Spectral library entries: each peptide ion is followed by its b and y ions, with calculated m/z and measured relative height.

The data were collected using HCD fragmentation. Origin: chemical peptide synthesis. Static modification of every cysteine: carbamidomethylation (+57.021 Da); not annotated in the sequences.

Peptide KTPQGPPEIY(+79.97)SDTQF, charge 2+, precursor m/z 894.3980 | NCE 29
[166.086, 80] y1
[230.150, 350] b2
[294.145, 440] y2
[395.193, 140] y3
[455.261, 440] b4
[512.283, 110] b5
[596.276, 150] b10^2
[639.792, 140] b11^2
[697.305, 540] b12^2
[747.829, 720] b13^2
[811.859, 230] b14^2
[835.431, 350] b8
[948.515, 1000] b9
[1191.545, 520] b10
[1276.513, 110] y10
[1278.577, 320] b11
[1393.604, 820] b12
[1494.651, 540] b13
[1558.646, 130] y13

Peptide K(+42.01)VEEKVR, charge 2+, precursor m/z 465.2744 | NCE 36
[175.119, 870] y1
[270.181, 80] b2
[380.222, 60] y6^2
[399.224, 320] b3
[531.325, 810] y4
[755.430, 20] b6
[759.436, 1000] y6

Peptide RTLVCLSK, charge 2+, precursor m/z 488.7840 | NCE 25
[147.113, 660] y1
[234.145, 1000] y2
[235.658, 20] b4^2
[315.673, 300] b5^2
[347.229, 200] y3
[371.240, 90] b3
[372.215, 90] b6^2
[415.731, 250] b7^2
[470.309, 530] b4
[507.260, 280] y4
[606.328, 60] y5
[630.339, 650] b5
[719.412, 30] y6
[743.423, 960] b6
[820.460, 120] y7
[830.455, 880] b7

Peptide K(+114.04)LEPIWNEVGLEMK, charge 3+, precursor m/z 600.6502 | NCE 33
[147.113, 100] y1
[243.140, 30] b3^2
[278.153, 260] y2
[338.689, 20] y6^2
[356.229, 160] b2
[407.196, 130] y3
[441.248, 50] b6^2
[485.272, 520] b3
[498.269, 60] b7^2
[520.280, 70] y4
[562.790, 60] b8^2
[577.301, 990] y5
[582.325, 190] b4
[676.370, 630] y6
[695.409, 1000] b5
[805.412, 290] y7
[881.488, 260] b6
[919.455, 440] y8
[995.531, 70] b7
[1105.535, 120] y9
[1124.573, 70] b8

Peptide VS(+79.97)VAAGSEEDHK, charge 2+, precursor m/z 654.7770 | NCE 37
[147.113, 120] y1
[267.074, 70] b2
[284.172, 670] y2
[366.142, 20] b3
[399.199, 130] y3
[401.172, 90] y7^2
[436.691, 130] y8^2
[437.180, 70] b4
[472.209, 110] y9^2
[528.241, 130] y4
[657.284, 90] y5
[744.316, 190] y6
[801.337, 800] y7
[872.374, 1000] y8
[943.412, 890] y9
[1042.480, 50] y10

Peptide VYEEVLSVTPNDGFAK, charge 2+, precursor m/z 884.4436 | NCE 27
[147.113, 49] y1
[218.150, 99] y2
[263.139, 235] b2
[365.218, 49] y3
[392.182, 173] b3
[422.240, 198] y4
[521.224, 593] b4
[537.267, 49] y5
[620.293, 370] b5
[651.310, 49] y6
[733.377, 136] b6
[748.362, 839] y7
[820.409, 86] b7
[849.410, 988] y8
[948.479, 395] y9
[1035.510, 1000] y10
[1148.595, 741] y11
[1247.663, 173] y12
[1376.706, 99] y13
[1505.748, 62] y14

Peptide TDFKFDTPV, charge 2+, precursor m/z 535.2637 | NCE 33
[215.139, 1000] y2
[217.082, 194] b2
[316.187, 28] y3
[364.150, 83] b3
[492.245, 111] b4
[639.314, 139] b5
[706.377, 28] y6
[754.341, 111] b6
[853.445, 56] y7
[855.388, 139] b7

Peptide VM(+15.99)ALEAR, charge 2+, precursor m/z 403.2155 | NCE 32
[175.119, 260] y1
[246.156, 200] y2
[247.111, 110] b2
[318.148, 50] b3
[353.681, 20] y6^2
[375.199, 160] y3
[488.283, 260] y4
[559.320, 1000] y5
[706.355, 140] y6

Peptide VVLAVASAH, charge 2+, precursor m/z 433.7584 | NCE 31
[156.077, 560] y1
[199.144, 1000] b2
[227.114, 250] y2
[242.629, 20] y5^2
[312.228, 160] b3
[314.146, 260] y3
[334.690, 20] y7^2
[383.265, 100] b4
[385.183, 390] y4
[484.251, 420] y5
[555.289, 390] y6
[668.373, 390] y7

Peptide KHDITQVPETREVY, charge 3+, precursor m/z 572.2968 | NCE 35
[182.081, 260] y1
[266.161, 80] b2
[281.150, 10] y2
[362.193, 190] b6^2
[381.188, 80] b3
[411.727, 60] b7^2
[447.222, 580] y7^2
[494.272, 70] b4
[566.293, 30] y4
[595.320, 60] b5
[667.341, 300] y5
[717.870, 20] b12^2
[723.378, 280] b6
[767.405, 10] b13^2
[796.384, 170] y6
[822.447, 80] b7
[893.436, 1000] y7
[992.505, 30] y8

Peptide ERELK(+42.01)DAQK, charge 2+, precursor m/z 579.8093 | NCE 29
[147.113, 720] y1
[275.171, 240] y2
[346.208, 510] y3
[407.209, 80] b6^2
[415.194, 70] b3
[442.727, 290] b7^2
[461.235, 350] y4
[506.757, 100] b8^2
[515.288, 290] y8^2
[528.278, 60] b4
[698.383, 250] b5
[813.410, 1000] b6
[884.447, 670] b7
[1012.506, 790] b8

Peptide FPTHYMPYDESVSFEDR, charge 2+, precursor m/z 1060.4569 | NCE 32
[175.119, 190] y1
[245.128, 50] b2
[290.146, 100] y2
[346.176, 30] b3
[419.188, 20] y3
[483.235, 140] b4
[566.257, 20] y4
[646.298, 230] b5
[653.289, 60] y5
[672.291, 20] y11^2
[777.339, 190] b6
[839.389, 80] y7
[887.872, 110] y14^2
[968.432, 250] y8
[986.923, 60] y16^2
[1083.459, 40] y9
[1152.482, 30] b9
[1246.522, 50] y10
[1281.525, 20] b10
[1343.575, 1000] y11
[1474.615, 440] y12
[1637.679, 280] y13
[1774.738, 30] y14
[1875.785, 50] y15

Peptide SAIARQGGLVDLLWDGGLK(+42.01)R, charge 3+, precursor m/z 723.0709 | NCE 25
[175.119, 50] y1
[272.160, 20] b3
[343.198, 10] b4
[345.224, 60] y2
[427.746, 20] b9^2
[437.233, 150] y7^2
[458.309, 30] y3
[477.280, 50] b10^2
[493.775, 20] y8^2
[499.299, 20] b5
[515.330, 80] y4
[534.793, 580] b11^2
[550.317, 20] y9^2
[572.352, 470] y5
[591.336, 500] b12^2
[627.357, 20] b6
[647.878, 170] b13^2
[684.379, 50] b7
[687.378, 590] y6
[713.906, 20] y12^2
[740.917, 130] b14^2
[741.400, 50] b8
[798.431, 20] b15^2
[826.941, 20] b16^2
[854.484, 100] b9
[855.452, 90] b17^2
[873.458, 1000] y7
[948.526, 10] y17^2
[953.553, 100] b10
[986.542, 210] y8
[1068.580, 260] b11
[1099.626, 20] y9
[1181.664, 260] b12
[1214.653, 70] y10
[1294.748, 300] b13